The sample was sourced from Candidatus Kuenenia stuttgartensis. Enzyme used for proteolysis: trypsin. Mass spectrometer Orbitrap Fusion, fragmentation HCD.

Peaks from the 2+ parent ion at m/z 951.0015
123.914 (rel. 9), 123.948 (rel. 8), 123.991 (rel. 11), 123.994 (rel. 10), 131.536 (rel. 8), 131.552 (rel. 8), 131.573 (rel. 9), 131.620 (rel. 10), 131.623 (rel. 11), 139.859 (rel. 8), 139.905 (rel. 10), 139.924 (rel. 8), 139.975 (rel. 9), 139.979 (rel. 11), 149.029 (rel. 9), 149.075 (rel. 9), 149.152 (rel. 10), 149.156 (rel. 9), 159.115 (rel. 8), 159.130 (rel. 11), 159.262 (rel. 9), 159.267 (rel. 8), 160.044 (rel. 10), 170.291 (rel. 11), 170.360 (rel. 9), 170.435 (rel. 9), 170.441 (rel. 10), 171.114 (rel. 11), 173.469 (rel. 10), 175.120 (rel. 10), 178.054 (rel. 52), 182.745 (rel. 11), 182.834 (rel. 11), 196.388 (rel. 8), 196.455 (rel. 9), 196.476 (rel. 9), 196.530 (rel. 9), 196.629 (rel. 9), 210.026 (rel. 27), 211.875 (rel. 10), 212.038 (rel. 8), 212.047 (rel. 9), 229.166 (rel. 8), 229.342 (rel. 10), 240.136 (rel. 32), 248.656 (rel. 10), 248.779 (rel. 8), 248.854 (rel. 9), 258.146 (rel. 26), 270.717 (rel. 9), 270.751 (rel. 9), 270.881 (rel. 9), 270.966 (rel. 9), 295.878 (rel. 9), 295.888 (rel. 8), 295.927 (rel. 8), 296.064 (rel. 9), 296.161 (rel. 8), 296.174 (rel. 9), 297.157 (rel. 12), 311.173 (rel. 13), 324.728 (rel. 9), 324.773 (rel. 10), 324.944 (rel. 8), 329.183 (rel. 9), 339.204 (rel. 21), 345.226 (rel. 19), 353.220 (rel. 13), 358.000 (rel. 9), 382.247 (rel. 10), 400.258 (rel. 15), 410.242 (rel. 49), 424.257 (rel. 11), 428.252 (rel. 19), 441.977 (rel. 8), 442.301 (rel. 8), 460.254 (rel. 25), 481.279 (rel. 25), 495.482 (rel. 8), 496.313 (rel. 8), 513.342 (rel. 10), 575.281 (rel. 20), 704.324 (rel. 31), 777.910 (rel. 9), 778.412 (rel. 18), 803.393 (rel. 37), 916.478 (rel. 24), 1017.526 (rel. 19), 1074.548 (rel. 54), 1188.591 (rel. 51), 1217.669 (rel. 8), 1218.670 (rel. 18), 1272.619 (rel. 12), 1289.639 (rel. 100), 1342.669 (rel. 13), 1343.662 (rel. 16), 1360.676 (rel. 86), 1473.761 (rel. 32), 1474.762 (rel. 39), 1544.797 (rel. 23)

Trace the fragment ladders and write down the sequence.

In neutral form, the 2+ precursor at m/z 951.0015 has a mass of 1899.988 Da.

y series | from C-terminus | start H2O + H+ (19.018):
y1 175.120: +156.102 = R
y3 345.226: +170.106 = maybe A + V, or G + L/I; order not shown
y4 460.254: +115.028 = D
y5 575.281: +115.027 = D
y6 704.324: +129.043 = E
y7 803.393: +99.069 = V
y8 916.478: +113.085 = L/I
y9 1017.526: +101.048 = T
y10 1074.548: +57.022 = G
y11 1188.591: +114.043 = N
y12 1289.639: +101.048 = T
y13 1360.676: +71.037 = A
y14 1473.761: +113.085 = L/I
y15 1544.797: +71.036 = A
Step from the last y ion to MH+: 356.20 = a gap, left open

b series, N-terminal residue first, counted from a proton (1.007):
b2 171.114: +170.107 = maybe A + V, or G + L/I; order not shown
b3 258.146: +87.032 = S
b5 428.252: +170.106 = maybe A + V, or G + L/I; order not shown

From b 258.146, y 1544.797 and the neutral mass: 99.06 = V

Sequence with mass gaps: [170.107]SVALATNGTLVEDD[170.106]R. Each L may be isoleucine.

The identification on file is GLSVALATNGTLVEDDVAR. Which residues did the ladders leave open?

170.107 = GL (calculated 170.106)
170.106 = VA (calculated 170.106)
Its calculated mass is 1899.990 Da, and the precursor gives 1899.988.

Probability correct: 99%
Assignments: 175.120 = y1 | 345.226 = y3 | 460.254 = y4 | 575.281 = y5 | 704.324 = y6 | 803.393 = y7 | 916.478 = y8 | 1017.526 = y9 | 1074.548 = y10 | 1188.591 = y11 | 1289.639 = y12 | 1360.676 = y13 | 1473.761 = y14 | 1544.797 = y15 | 171.114 = b2 | 258.146 = b3 | 428.252 = b5 | 1272.619 = y12-NH3 | 1342.669 = y13-H2O | 1343.662 = y13-NH3 | 240.136 = b3-H2O | 339.204 = b4-H2O | 410.242 = b5-H2O | 400.258 = a5 | 1474.762 = y14 13C